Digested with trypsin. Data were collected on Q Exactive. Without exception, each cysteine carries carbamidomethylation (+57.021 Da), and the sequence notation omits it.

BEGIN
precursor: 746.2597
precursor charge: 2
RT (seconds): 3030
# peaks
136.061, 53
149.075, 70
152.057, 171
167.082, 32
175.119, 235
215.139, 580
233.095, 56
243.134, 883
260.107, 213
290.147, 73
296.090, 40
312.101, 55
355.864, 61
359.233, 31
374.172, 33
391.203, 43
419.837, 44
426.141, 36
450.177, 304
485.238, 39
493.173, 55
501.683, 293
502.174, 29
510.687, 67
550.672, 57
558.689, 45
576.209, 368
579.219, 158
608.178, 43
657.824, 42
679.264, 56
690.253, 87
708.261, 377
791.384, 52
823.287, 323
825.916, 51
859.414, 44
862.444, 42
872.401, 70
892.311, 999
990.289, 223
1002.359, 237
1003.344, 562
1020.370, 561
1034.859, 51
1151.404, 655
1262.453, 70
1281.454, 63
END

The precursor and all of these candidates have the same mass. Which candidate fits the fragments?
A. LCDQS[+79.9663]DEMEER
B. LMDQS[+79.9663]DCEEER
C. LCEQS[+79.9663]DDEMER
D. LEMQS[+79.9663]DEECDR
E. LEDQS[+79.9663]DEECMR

Which one? D, LEMQS[+79.9663]DEECDR. Per candidate, the matched b and y ions number 1 for A, 1 for B, 2 for C, 9 for D and 2 for E.

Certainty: 99%
Peak labels: y1+ (175.12), a2+ (215.14), b2+ (243.13), int MQ (260.11), y2+ (290.15), b3+ (374.17), y3+ (450.18), y8-H3PO4++ (510.69), y8-H2O++ (550.67), y9-H3PO4++ (576.21), y4+ (579.22), y5-H2O+ (690.25), y5+ (708.26), y6+ (823.29), y7-H3PO4+ (892.31), y7+ (990.29), y8-H3PO4+ (1020.37), y9-H3PO4+ (1151.40)